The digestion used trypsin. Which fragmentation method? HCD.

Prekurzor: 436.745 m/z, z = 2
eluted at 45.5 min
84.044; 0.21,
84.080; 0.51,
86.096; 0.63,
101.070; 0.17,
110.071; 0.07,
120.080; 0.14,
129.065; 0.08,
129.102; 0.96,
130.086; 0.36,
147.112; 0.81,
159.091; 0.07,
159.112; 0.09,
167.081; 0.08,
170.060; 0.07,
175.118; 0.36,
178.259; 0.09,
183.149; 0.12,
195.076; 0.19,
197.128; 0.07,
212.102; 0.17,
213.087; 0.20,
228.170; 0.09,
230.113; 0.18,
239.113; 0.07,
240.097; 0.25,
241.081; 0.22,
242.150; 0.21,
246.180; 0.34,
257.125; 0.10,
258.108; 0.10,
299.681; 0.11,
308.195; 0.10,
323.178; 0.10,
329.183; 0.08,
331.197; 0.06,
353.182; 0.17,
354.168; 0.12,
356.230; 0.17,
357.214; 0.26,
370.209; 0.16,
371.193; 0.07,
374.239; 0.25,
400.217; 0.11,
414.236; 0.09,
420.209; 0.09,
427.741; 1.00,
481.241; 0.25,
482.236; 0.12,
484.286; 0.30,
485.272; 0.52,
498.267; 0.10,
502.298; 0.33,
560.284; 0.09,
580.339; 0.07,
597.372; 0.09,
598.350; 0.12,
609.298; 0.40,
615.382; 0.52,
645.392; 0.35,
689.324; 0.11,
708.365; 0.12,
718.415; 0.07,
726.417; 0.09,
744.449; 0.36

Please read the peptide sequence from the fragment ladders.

The precursor sits at m/z 436.745 with charge 2+, so the neutral mass is 871.475 Da.

Series: y; read from: C-terminus; start: water plus a proton (19.018):
y1 147.112: +128.094 = K
y2 246.180: +99.068 = V
y3 374.239: +128.059 = Q
y4 502.298: +128.059 = Q
y5 615.382: +113.084 = L/I
From the last y ion to the whole peptide (MH+): 257.10 = possibly A + W, or E + Q

The b series is read from the N-terminus and starts from a proton (1.007):
b2 258.108: +257.101 = possibly A + W, or E + Q
b3 371.193: +113.085 = L/I

Reading, N- to C-terminus: [257.101 Da]LQQVK (unresolved stretches are given as masses). L stands for leucine or isoleucine, which have the same mass.

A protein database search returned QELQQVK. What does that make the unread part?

QE weighs 257.101, for the gap of 257.101.
Its calculated mass is 871.476 Da, and the precursor gives 871.475.

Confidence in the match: high, 99%
Peak annotations: {"84.04": "Imm-E-18", "84.08": "Imm-K-17", "86.10": "Imm-L/I", "101.07": "a1", "129.10": "y1-18", "130.09": "y1-17", "147.11": "y1", "228.17": "y2-18", "230.11": "a2", "240.10": "b2-18", "241.08": "b2-17", "242.15": "int LQ", "246.18": "y2", "257.13": "int QQ", "258.11": "b2", "299.68": "y5-17(2+)", "308.20": "y5(2+)", "353.18": "b3-18", "354.17": "b3-17", "356.23": "y3-18", "357.21": "y3-17", "370.21": "int LQQ", "371.19": "b3", "374.24": "y3", "427.74": "precursor-18(2+)", "481.24": "b4-18", "484.29": "y4-18", "485.27": "y4-17", "502.30": "y4", "598.35": "y5-17", "609.30": "b5-18", "615.38": "y5", "708.37": "b6-18", "726.42": "y6-18"}